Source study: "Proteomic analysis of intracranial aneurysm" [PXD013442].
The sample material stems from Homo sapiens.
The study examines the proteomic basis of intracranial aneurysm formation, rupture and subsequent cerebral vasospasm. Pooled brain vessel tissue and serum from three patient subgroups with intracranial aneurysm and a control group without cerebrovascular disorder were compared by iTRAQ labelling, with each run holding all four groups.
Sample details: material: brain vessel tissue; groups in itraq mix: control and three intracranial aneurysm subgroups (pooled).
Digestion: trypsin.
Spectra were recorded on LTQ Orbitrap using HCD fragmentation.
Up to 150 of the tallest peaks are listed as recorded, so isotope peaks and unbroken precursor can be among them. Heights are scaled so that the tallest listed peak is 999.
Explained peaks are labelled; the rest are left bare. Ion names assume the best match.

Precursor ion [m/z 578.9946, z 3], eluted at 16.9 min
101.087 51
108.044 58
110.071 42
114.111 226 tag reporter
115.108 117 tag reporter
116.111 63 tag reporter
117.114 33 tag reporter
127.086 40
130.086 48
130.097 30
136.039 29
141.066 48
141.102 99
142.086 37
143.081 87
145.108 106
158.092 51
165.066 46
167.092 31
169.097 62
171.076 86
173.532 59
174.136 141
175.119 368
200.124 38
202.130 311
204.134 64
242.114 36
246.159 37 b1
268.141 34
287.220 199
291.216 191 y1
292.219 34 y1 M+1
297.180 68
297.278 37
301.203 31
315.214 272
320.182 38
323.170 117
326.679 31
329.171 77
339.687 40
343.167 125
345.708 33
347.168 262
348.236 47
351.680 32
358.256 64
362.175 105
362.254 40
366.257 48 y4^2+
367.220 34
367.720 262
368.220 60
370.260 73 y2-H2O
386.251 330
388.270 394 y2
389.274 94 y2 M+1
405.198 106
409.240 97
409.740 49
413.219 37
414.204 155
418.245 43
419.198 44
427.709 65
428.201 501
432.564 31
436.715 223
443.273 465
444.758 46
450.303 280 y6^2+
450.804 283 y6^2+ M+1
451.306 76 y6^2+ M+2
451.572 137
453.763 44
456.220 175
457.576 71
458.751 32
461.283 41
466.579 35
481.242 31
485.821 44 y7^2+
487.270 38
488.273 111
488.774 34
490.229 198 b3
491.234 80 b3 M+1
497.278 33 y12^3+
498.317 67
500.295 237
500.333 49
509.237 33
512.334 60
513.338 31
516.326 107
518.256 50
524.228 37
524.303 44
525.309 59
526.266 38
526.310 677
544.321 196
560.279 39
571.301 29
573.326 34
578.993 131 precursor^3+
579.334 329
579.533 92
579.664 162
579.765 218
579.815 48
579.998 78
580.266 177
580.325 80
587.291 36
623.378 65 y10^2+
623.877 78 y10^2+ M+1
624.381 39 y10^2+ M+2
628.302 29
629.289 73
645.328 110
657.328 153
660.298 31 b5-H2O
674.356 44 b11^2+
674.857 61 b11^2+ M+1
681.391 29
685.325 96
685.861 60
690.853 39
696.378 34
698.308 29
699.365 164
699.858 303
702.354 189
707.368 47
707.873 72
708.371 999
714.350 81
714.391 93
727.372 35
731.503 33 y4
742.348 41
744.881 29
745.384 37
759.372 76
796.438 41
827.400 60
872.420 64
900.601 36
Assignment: [iTRAQ4plex]-TEN[Deamidated]STSAPAAK[iTRAQ4plex]PK[iTRAQ4plex]
Confidence: 0.40
Other contenders: something else - 0.60